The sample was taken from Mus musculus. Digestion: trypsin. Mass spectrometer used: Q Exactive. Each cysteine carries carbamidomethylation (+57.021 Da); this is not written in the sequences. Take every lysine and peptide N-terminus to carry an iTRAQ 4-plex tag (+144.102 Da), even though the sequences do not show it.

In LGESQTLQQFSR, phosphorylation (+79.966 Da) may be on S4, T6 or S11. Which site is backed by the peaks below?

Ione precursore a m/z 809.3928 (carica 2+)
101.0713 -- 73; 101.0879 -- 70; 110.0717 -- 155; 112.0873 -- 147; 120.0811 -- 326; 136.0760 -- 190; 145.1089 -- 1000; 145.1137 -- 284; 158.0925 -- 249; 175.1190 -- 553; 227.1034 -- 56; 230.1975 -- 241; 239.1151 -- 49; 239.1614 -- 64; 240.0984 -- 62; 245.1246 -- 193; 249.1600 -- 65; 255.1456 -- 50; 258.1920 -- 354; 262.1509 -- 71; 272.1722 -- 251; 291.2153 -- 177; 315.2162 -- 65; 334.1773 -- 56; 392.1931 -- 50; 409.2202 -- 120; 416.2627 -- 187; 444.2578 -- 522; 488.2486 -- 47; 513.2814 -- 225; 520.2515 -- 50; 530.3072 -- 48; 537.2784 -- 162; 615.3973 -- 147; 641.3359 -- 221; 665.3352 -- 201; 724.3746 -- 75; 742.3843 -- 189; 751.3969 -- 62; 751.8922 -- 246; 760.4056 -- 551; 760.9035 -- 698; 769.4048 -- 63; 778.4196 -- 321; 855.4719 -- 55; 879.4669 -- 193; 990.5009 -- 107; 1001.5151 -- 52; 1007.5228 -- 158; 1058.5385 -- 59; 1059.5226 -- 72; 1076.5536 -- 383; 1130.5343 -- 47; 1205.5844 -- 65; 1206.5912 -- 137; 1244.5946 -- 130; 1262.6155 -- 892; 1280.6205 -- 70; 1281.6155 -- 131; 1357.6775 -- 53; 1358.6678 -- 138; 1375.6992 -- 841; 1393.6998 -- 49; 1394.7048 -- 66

The modification is on S4: LGES(ph)QTLQQFSR. S4 accounts for y7 at 879.4669 and y8 at 1007.5228, which T6 cannot do. Take y5 at 665.3352, y6 at 778.4196 and y7 at 879.4669: this evidence fits S4 and not S11.

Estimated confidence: 99%
What each peak is:
y1 175.1190
y2 262.1509
y3 409.2202
y4 537.2784
y5 665.3352
y6 778.4196
y7 879.4669
y8 1007.5228
b1 258.1920
b2 315.2162
b3 444.2578
y1-NH3 158.0925
y2-NH3 245.1246
y3-NH3 392.1931
y4-NH3 520.2515
y8-NH3 990.5009
y9-H3PO4 1076.5536
y10-H3PO4 1205.5844
y11-H3PO4 1262.6155
b4-H3PO4 513.2814
b5-H3PO4 641.3359
b6-H3PO4 742.3843
b7-H3PO4 855.4719
a1 230.1975
a3 416.2627
precursor-H3PO4^2+ 760.4056
Q immonium 101.0713
R-NH3 immonium 112.0873
F immonium 120.0811
intact tag 145.1089
precursor-H3PO4^2+ iso1 760.9035